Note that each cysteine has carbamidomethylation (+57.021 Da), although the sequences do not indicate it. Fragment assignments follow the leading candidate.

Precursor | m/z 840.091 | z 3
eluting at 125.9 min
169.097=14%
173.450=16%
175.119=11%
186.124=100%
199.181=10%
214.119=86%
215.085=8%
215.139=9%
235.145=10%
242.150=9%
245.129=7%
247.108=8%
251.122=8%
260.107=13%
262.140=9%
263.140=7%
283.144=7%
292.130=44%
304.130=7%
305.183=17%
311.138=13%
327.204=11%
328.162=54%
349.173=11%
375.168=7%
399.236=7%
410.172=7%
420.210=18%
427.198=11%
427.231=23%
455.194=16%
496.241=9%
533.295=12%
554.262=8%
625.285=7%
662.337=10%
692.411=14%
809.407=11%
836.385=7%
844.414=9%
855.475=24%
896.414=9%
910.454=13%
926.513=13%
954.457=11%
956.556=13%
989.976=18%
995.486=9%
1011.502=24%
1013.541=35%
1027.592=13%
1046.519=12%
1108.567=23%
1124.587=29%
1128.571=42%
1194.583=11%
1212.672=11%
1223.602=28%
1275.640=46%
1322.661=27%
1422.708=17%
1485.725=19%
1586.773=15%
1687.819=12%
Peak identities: 262.14: y_2 +DK, 349.17: y_3 +S, 496.24: y_4 +F, 625.29: y_5 +E, 896.41: y_7 +RD, 995.49: y_8 +V, 1108.57: y_9 +L, 1223.60: y_10 +D, 1322.66: y_11 +V, 1485.73: y_12 +Y, 1586.77: y_13 +T, 1687.82: y_14 +T, 844.41: y_14²⁺, 954.46: y_16²⁺ +GY, 989.98: y_17²⁺ +A, 1046.52: y_18²⁺ +I, 214.12: b_2 +NV, 328.16: b_3 +N, 427.23: b_4 +V, 311.14: b_3-NH3, 186.12: a_2, 399.24: a_4, 235.15: int(YV-CO), 242.15: int(IAG), 263.14: int(YV), 292.13: int(AGY), 327.20: int(NVI)
Interpretation: NVNVIAGYTTYVDLVRDEFSDK 99%
Modifications: none; Chemical formula: C112H172N28O38; Calculated monoisotopic mass: 2517.2387 Da; Share of listed intensity explained: 52%; Species: Fusobacterium nucleatum; Residues whose order the peaks leave open: N1-V2, G7-Y8, R16-D17, D21-K22

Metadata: Species: Fusobacterium nucleatum subsp. nucleatum ATCC 23726. Recorded for this sample: strain: ATCC 23726; material: cells; genome: NZ_CP028109.1. The digest was prepared with trypsin. Fragmentation was carried out by HCD, with Orbitrap Fusion as the instrument.